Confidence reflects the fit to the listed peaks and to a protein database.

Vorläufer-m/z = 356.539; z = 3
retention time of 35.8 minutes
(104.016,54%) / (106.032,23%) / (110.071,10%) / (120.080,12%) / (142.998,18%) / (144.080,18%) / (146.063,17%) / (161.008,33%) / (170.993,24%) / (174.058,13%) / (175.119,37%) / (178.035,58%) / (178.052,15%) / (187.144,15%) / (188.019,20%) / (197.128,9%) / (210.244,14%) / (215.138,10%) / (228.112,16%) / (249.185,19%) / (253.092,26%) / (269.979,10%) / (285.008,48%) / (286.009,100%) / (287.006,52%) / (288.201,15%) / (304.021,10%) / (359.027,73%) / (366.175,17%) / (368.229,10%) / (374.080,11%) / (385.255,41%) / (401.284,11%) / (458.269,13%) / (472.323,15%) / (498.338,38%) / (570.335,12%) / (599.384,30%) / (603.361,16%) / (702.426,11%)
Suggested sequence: IDHVMALLR
Posterior probability: 0.90
Also possible: none
Theoretical neutral mass: 1066.5957 Da; Cleavages seen: 6 of 8; Residues whose order the peaks leave open: I1-H3
Marked peaks:
- imm H, 110.071
- y1, 175.119
- y2, 288.201
- b3, 366.175
- y3, 401.284
- y4, 472.323
- y5, 603.361
- y6, 702.426

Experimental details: The enzyme used for digestion was trypsin. Source instrument: Q Exactive HF.